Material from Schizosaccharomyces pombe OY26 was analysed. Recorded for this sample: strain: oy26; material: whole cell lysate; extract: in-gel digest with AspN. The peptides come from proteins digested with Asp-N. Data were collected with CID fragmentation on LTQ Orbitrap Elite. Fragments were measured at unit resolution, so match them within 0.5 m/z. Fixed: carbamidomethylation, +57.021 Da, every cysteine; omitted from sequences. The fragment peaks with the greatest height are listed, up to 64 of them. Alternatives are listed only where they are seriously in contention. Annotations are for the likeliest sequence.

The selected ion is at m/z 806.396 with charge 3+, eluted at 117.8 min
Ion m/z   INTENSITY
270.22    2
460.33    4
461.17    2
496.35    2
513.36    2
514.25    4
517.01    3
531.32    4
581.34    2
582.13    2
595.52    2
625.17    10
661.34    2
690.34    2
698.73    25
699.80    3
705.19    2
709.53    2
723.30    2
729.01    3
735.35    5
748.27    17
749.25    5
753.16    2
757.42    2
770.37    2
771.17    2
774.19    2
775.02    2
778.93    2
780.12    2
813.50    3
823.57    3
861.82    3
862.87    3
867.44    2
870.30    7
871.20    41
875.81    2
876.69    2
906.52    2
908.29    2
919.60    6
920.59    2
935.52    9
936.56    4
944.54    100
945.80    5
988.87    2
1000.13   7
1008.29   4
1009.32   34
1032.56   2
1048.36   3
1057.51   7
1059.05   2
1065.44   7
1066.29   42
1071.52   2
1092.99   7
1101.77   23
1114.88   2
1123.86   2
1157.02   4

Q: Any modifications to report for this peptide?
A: No, none.

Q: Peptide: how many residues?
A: 20 residues in total.

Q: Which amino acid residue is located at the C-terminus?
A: It is histidine (H).

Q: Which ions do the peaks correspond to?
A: y7 (919.60), y8++ (517.01), y10++ (625.17), y11++ (698.73), y12++ (748.27), y13++ (813.50), y17++ (1065.44), b5 (531.32), b5-NH3 (514.25), b6-NH3 (661.34), y7 M+1 (920.59)

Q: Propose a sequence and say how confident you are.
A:
#1 DTANEFNMVFSEIPLRLFHH	confident, 99%

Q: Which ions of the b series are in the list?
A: b5.